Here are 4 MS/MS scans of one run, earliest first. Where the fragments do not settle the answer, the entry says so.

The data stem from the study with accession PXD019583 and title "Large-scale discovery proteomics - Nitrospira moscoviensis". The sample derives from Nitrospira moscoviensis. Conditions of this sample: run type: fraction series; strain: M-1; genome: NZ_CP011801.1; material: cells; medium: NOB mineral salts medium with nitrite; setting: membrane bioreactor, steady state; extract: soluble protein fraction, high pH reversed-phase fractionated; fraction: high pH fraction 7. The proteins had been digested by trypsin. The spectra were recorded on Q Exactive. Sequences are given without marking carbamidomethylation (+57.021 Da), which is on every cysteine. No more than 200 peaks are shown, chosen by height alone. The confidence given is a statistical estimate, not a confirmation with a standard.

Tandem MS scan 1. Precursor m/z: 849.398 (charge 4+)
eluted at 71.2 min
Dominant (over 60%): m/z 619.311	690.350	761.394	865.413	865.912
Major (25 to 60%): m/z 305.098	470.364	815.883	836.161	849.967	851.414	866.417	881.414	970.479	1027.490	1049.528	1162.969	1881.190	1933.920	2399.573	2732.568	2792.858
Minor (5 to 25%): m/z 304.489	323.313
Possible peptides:
1) VRPEWRN(deam)NVCFGGGVPIGGACNSFAAGTATNR at M+1 - 0.30
2) VRPEWRNN(deam)VCFGGGVPIGGACNSFAAGTATNR at M+1 - 0.30
Peak labels for the first candidate: 619.311 is y(6) | 690.350 is y(7) | 761.394 is y(8) | 815.883 is b(14)²⁺ | 865.413 is b(15)²⁺ | 865.912 is b(15)²⁺+i | 866.417 is b(15)²⁺+2i | 970.479 is b(17)²⁺ | 1027.490 is b(19)²⁺

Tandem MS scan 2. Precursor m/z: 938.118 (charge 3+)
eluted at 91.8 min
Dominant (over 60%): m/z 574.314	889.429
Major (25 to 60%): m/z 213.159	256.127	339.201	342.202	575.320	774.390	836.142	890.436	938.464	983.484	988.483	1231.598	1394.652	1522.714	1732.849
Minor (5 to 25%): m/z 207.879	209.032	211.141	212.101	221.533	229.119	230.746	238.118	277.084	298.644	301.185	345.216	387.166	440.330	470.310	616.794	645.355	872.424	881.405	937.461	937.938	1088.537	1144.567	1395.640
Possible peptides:
1) LVEFAGWEM(ox)PIQYSGVVDEYHAVR at M+1 - 0.80
2) LVEFAGW(ox)EMPIQYSGVVDEYHAVR at M+1 - 0.10
The site of the modification is ambiguous.
Peak labels for the first candidate: 213.159 is b(2) | 229.119 is VE internal | 277.084 is EM(ox) internal | 339.201 is PIQ internal | 342.202 is b(3) | 345.216 is y(3) | 645.355 is y(5) | 774.390 is y(6) | 889.429 is y(7) | 890.436 is y(7)+i | 988.483 is y(8) | 1144.567 is y(10) | 1231.598 is y(11) | 1394.652 is y(12) | 1522.714 is y(13) | 1732.849 is y(15)

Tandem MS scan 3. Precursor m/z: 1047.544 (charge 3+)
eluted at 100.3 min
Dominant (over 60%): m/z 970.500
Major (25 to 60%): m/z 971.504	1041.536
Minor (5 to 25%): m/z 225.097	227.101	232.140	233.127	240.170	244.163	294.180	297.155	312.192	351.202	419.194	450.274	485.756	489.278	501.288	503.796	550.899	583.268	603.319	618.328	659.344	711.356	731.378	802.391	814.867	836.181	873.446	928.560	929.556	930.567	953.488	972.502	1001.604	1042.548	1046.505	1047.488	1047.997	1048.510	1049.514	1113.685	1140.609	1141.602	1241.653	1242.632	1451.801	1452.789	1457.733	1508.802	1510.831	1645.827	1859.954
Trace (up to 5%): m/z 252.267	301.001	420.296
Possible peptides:
1) VVGSNFLWEGDTIGGVGPITVAPAAQNGSIGR at M+1 - 0.85
Peak labels: 232.140 is y(2) | 294.180 is PIT-H2O internal | 312.192 is PIT internal | 485.756 is y(10)²⁺ | 489.278 is y(5) | 603.319 is y(6) | 731.378 is y(7) | 873.446 is y(9) | 953.488 is y(10)-NH3 | 970.500 is y(10) | 971.504 is y(10)+i | 972.502 is y(10)+2i | 1041.536 is y(11) | 1042.548 is y(11)+i | 1140.609 is y(12) | 1141.602 is y(12)+i | 1241.653 is y(13) | 1451.801 is y(15) | 1508.802 is y(16)

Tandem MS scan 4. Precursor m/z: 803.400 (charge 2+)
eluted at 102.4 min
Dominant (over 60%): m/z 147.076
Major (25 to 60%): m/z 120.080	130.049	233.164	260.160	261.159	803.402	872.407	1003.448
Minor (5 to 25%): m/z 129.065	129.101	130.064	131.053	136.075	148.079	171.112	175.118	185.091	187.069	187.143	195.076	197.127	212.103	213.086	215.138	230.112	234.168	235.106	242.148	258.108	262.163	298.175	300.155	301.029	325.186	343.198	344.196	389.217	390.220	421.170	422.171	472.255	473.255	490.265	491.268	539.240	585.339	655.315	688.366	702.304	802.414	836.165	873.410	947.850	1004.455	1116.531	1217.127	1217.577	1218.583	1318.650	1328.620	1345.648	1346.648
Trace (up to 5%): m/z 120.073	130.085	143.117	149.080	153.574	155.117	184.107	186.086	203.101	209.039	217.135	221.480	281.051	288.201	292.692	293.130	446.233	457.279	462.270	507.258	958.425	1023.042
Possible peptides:
1) FLQTIMGIYAGEIQ with a sodium ion in place of a proton (+21.982 Da); the site is not settled - 0.90
Peak labels: 120.080 is imm. F | 129.065 is y(1)-H2O | 130.049 is y(1)-NH3 | 131.053 is y(1)-NH3+i | 136.075 is imm. Y | 143.117 is GI-CO internal | 147.076 is y(1) | 148.079 is y(1)+i | 171.112 is GI internal | 187.143 is TI-CO internal | 197.127 is TI-H2O internal | 212.103 is QT-H2O internal | 215.138 is TI internal | 230.112 is QT internal | 233.164 is a(2) | 234.168 is a(2)+i | 235.106 is YA internal | 242.148 is y(2)-H2O | 260.160 is y(2) | 261.159 is b(2) | 262.163 is b(2)+i | 325.186 is LQT-H2O internal | 343.198 is LQT internal | 389.217 is b(3) | 390.220 is b(3)+i | 462.270 is a(4) | 472.255 is b(4)-H2O | 473.255 is b(4)-H2O+i | 490.265 is b(4) | 491.268 is b(4)+i | 539.240 is y(5) | 585.339 is b(5)-H2O | 702.304 is y(6) | 803.402 is p²⁺ | 872.407 is y(8) | 873.410 is y(8)+i | 1003.448 is y(9) | 1004.455 is y(9)+i | 1116.531 is y(10) | 1217.577 is y(11) | 1218.583 is y(11)+i | 1318.650 is a(12) | 1328.620 is b(12)-H2O | 1345.648 is y(12) | 1346.648 is b(12)